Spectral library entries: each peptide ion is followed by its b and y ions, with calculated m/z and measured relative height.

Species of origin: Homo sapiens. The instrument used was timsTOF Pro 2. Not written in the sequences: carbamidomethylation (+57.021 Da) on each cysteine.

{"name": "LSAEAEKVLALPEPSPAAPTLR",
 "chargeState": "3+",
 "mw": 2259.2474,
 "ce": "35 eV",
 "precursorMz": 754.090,
 "Mz": [363.219,414.727,568.309,909.515,557.341,486.303,1125.651,406.735,1012.567,725.430,455.261,401.203,828.446,506.787,471.269,601.283,1351.747,472.240,812.462,1038.558,1135.611,628.378,941.530,1659.979],
 "relInt": [999,850,771,727,570,508,464,447,307,280,228,219,219,210,202,202,202,193,96,96,96,88,88,88],
 "annotation": ["y7^2","b8^2","y11^2","y9","y5","y4","b11","y8^2","b10","y7","y9^2","b4","b8","b10^2","b9^2","b6","b13","b5","y8","y10","y11","y6","b9","y16"]}

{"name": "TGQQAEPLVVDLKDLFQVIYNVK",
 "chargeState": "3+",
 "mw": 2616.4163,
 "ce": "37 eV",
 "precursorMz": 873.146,
 "Mz": [1066.604,1002.082,415.194,877.970,615.273,486.231,747.894,636.372,287.135,1102.122,1166.152,825.410,1010.567],
 "relInt": [999,868,819,737,720,704,704,410,377,377,180,164,164],
 "annotation": ["y18^2","y17^2","b4","b16^2","b6","b5","b14^2","y5","b3","y19^2","y20^2","b8","y8"]}

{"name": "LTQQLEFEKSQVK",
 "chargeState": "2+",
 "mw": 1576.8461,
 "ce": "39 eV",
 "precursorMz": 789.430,
 "Mz": [865.478,1107.604,718.409,994.520,1363.722,471.256,1332.679,589.367],
 "relInt": [999,918,714,530,408,224,224,204],
 "annotation": ["y7","y9","y6","y8","y11","b4","b11","y5"]}

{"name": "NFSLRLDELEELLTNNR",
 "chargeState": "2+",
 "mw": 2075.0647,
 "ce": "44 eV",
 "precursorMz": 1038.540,
 "Mz": [846.447,262.119,859.463,988.506,1101.590,1458.743,731.420,1217.616,1346.659],
 "relInt": [999,758,580,580,403,370,177,161,161],
 "annotation": ["b7","b2","y7","y8","y9","y12","b6","b10","b11"]}